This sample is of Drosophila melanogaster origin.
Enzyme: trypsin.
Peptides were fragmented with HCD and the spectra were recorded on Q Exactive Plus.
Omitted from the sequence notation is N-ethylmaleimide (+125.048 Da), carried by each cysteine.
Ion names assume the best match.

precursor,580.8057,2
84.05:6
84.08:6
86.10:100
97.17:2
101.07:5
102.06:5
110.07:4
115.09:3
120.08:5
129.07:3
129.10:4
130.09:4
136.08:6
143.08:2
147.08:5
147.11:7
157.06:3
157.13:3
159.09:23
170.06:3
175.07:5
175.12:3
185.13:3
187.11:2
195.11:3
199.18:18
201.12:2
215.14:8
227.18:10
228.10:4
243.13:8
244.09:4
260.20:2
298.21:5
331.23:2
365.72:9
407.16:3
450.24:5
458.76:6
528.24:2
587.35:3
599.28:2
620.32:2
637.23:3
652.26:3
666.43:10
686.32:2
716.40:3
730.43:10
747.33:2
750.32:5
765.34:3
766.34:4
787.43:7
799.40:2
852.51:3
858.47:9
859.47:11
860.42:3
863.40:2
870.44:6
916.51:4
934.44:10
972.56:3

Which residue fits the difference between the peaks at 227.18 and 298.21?
The gap is 71.03, which matches alanine (A), residue mass 71.04.

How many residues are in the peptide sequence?
The peptide has 9 residues.

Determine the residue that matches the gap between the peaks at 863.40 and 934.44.
A difference of 71.04 is observed; it matches alanine (A), residue mass 71.04.

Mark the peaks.
147.11 (y1), 637.23 (y4), 750.32 (y5), 863.40 (y6), 934.44 (y7), 227.18 (b2), 298.21 (b3), 129.10 (y1-H2O), 130.09 (y1-NH3), 686.32 (y5-CH4SO), 799.40 (y6-CH4SO), 870.44 (y7-CH4SO), 199.18 (a2), 157.13 (internal-LA-CO), 185.13 (internal-LA), 84.08 (immonium K-NH3), 86.10 (immonium L/I)

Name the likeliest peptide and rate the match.
LLAILDM(+15.99)CK
Chance of being right: 0.99
Next best: none in contention
Probably mixed in: SSAYDQLIAAEQQAIK (3+), giving 175.07 (b2), 260.20 (y2), 331.23 (y3), 587.35 (y5), 652.26 (b6), 716.40 (y6), 765.34 (b7), 787.43 (y7), 858.47 (y8)